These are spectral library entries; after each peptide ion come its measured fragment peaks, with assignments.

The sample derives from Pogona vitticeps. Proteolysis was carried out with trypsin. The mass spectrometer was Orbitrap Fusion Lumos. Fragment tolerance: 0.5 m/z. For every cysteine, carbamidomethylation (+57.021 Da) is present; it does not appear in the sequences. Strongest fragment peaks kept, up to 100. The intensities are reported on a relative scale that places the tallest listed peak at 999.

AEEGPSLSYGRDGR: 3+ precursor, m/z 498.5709
155.2,48
173.2,200 "a2"
175.2,37 "y1"
187.3,32
200.3,31
201.2,157 "b2"
232.3,112 "y2"
241.2,32
313.5,44
335.4,47
362.4,29
369.9,77
373.3,36
383.5,54
389.2,33
400.3,29
405.9,105 "y7^2"
414.5,65
420.5,32
424.5,51
432.5,33
438.4,32
441.4,46
445.6,40
447.2,73
450.0,181
454.5,49
456.3,50
459.6,37
462.4,102 "y8^2"
463.4,30
465.9,31
468.5,37
470.3,152
472.7,41
474.6,208
478.1,57
480.2,69
481.3,34
482.2,62
487.4,72
489.5,61
505.7,47
506.3,69
516.6,37
526.5,31
528.4,89
532.3,34
535.5,46
537.1,42
540.4,42
543.3,46
545.6,53
548.0,33
554.4,278 "y10^2"
557.4,62
560.4,69 "y5"
572.6,61
574.5,52
582.9,701 "y11^2"
586.5,69
589.5,30
592.6,86
594.6,39
598.4,34
600.6,38
606.9,33
609.6,124
612.4,32
615.5,55
618.4,37
620.7,47
629.5,119
635.1,76
638.6,240 "y12-H2O^2"
647.6,999 "y12^2"
651.6,33
655.5,34
657.5,29
659.6,46
664.5,42
672.6,38
674.5,57
678.3,34
682.6,34
689.6,34
694.6,37
698.6,34
703.2,94 "y13-H2O^2"
706.4,37
712.1,94 "y13^2"
723.5,31 "y6"
726.4,34
779.5,29
793.4,49
839.7,38
876.5,34
933.4,77
939.5,47
1062.5,109
Estimated confidence: confident

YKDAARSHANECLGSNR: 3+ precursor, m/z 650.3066
175.1,10
247.3,10
275.2,18
292.2,36 "b2"
355.1,11
359.0,16
407.3,23 "b3"
429.2,18
433.3,62 "y4"
451.5,27
465.3,34 "b8^2"
466.0,14
486.8,28
501.1,65
531.9,14
543.7,11
546.4,46 "y5"
549.4,11
553.4,19
558.0,50 "b10^2"
570.8,11
572.6,10
579.0,10
585.0,11
586.3,11
590.5,55
596.1,168 "y16^3"
601.4,59
605.8,20
608.5,26
610.4,11
611.6,35
614.6,21
617.5,67
622.6,74
623.4,14
625.8,44
628.1,11
633.2,22
635.3,24
638.5,38
641.6,59
644.5,116 "precursor-H2O^3"
645.3,183
655.5,11
656.9,19
688.6,16
693.6,13
700.9,20
702.5,46 "b12^2"
706.4,76 "y6"
709.5,11
728.5,11
736.5,63 "y13^2"
742.4,12
745.0,19
751.1,14
758.8,16
759.6,20
761.7,25
763.5,29
766.5,10
772.1,193 "y14^2"
788.1,10
790.7,23
799.6,14
809.3,28
811.2,22
814.5,13
820.7,68
821.5,86
829.6,999 "y15^2"
835.3,52 "y7"
854.3,15
857.4,14
868.8,10
884.6,16
887.8,11
893.7,99 "y16^2"
899.2,16
929.5,33 "b8"
949.5,78 "y8"
952.4,12
1000.6,15
1020.5,50 "y9"
1243.6,15
Estimated confidence: confident